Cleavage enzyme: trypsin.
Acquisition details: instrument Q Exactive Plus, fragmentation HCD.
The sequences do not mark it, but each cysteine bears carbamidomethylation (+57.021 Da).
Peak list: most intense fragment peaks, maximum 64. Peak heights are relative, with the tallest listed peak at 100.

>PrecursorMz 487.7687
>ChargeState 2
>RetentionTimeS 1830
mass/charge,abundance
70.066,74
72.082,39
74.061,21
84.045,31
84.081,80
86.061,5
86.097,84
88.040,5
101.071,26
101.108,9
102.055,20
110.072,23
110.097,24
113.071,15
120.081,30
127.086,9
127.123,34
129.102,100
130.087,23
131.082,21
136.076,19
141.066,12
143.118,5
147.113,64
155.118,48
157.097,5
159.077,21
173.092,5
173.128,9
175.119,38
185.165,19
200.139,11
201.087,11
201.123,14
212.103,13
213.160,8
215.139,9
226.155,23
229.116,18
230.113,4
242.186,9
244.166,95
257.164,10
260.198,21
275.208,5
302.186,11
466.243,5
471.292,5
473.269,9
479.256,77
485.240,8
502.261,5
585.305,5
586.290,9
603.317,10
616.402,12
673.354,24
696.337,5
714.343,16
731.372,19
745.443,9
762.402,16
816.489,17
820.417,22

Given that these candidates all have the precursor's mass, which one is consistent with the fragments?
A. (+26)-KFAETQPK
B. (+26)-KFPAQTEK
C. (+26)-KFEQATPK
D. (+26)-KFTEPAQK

(A)

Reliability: 90%
Annotation: 70.066 = P immonium | 74.061 = T immonium | 84.045 = E-H2O immonium | 84.081 = K-NH3 immonium | 101.071 = Q immonium | 101.108 = K immonium | 102.055 = E immonium | 120.081 = F immonium | 127.123 = a(1) | 129.102 = y(1)-H2O | 130.087 = y(1)-NH3 | 147.113 = y(1) | 155.118 = b(1) | 173.092 = internal-AE-CO | 201.087 = internal-AE | 212.103 = internal-TQ-H2O | 226.155 = y(2)-H2O | 230.113 = internal-TQ | 244.166 = y(2) | 302.186 = b(2) | 473.269 = y(4) | 479.256 = parent-NH3++ | 485.240 = b(4)-NH3 | 502.261 = b(4) | 585.305 = b(5)-H2O | 586.290 = b(5)-NH3 | 603.317 = b(5) | 673.354 = y(6) | 714.343 = b(6)-NH3 | 731.372 = b(6) | 820.417 = y(7)